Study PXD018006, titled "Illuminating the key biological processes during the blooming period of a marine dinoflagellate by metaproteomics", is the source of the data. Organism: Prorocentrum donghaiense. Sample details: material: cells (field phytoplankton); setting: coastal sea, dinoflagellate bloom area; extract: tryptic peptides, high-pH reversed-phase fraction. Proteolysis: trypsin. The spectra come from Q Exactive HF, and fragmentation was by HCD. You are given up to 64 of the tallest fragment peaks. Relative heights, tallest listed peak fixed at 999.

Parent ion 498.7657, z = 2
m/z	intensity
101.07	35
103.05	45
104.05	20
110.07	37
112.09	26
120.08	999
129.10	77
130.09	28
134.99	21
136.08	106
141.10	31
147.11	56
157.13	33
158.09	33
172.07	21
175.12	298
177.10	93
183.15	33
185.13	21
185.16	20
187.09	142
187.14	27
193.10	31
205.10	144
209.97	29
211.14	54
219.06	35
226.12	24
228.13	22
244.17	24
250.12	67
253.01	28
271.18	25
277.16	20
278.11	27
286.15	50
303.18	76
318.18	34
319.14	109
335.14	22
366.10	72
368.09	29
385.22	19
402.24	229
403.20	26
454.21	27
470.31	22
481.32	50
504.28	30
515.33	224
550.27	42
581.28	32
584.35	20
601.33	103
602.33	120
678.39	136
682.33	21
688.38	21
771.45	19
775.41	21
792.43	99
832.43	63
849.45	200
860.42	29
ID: FGNYIVQR
Conf.: 99%
PTMs: none
Theoretical neutral mass: 995.5189 Da
Share of listed intensity explained: 67%
Backbone bonds with an ion: 7 of 7
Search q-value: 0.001
Protein match: PUM-HD domain-containing protein (PCOR1329_LOCUS21377, A0ABN9RJS2)
Neutral mass: 995.517 Da
Fragment assignments: 120.08 F immonium, 175.12 y(1), 402.24 y(3), 515.33 y(4), 849.45 y(7), 205.10 b(2), 678.39 y(5), 319.14 b(3), 136.08 Y immonium, 792.43 y(6), 177.10 a(2), 303.18 y(2), 250.12 NY-CO internal, 832.43 y(7)-NH3, 286.15 y(2)-NH3, 101.07 Q immonium, 158.09 y(1)-NH3, 278.11 NY internal, 112.09 R-NH3 immonium, 335.14 GNY internal, 228.13 VQ internal, 775.41 y(6)-NH3, 172.07 GN internal, 277.16 YI internal, 385.22 y(3)-NH3